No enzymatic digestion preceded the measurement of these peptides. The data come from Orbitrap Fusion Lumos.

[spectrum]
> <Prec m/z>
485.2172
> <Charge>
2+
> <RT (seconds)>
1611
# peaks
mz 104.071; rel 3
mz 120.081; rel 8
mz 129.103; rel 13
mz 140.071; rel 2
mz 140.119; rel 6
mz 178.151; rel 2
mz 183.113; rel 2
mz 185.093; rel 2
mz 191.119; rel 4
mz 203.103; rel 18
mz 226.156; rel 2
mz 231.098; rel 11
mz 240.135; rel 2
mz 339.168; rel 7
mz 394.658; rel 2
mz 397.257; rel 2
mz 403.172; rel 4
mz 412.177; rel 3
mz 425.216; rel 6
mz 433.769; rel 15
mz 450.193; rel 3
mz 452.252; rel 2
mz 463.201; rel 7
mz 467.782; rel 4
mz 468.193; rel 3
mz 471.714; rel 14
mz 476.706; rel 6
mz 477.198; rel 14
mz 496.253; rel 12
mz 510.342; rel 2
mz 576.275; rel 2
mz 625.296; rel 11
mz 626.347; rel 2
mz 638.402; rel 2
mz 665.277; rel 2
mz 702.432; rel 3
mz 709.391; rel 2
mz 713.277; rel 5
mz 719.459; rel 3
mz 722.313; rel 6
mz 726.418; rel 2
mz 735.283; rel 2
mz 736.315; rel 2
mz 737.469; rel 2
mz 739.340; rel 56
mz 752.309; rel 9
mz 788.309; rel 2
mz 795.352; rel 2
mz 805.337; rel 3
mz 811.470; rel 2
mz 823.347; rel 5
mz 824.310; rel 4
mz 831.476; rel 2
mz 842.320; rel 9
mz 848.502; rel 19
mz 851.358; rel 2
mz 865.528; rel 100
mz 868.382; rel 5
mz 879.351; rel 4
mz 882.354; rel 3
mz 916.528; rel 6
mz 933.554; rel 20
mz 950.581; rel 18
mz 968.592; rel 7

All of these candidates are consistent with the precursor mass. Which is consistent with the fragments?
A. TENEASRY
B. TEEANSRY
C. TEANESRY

(A)
Per candidate, the matched b and y ions number 6 for A, 4 for B and 4 for C.

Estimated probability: 99%
Interpreted peaks:
203.103	a2+
231.098	b2+
425.216	y3+
476.706	prec-NH3++
496.253	y4+
625.296	y5+
722.313	y6-NH3+
739.340	y6+
851.358	y7-NH3+
868.382	y7+